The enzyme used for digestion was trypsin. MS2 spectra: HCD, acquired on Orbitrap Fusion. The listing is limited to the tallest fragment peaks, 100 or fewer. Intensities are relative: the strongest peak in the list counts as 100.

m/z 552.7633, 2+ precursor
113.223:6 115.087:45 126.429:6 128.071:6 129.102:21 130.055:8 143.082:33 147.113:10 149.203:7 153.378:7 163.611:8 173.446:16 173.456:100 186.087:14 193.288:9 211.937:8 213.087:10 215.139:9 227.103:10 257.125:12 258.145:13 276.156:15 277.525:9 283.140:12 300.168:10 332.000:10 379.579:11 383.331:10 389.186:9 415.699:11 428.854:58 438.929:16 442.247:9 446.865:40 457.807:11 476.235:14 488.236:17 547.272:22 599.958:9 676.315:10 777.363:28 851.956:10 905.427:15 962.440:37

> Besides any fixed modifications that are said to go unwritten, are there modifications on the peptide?
Modifications to report: none.

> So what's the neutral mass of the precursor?
A neutral mass of 1103.512 Da follows from (m/z − 1.00728) × 2.

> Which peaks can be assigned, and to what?
115.087 is a2; 129.102 is y1-H2O; 143.082 is b2; 147.113 is y1; 186.087 is internal-AGG; 257.125 is b4; 258.145 is y2-H2O; 276.156 is y2; 389.186 is y7^2+; 415.699 is y8-H2O^2+; 476.235 is y4; 547.272 is y5; 676.315 is y6; 777.363 is y7; 905.427 is y9; 962.440 is y10

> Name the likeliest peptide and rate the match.
AAGGATEAAEEK (99%)

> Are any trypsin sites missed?
No missed sites.

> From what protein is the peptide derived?
Large ribosomal subunit protein bL12 (rplL, Q8RHI5), residues 43 to 54.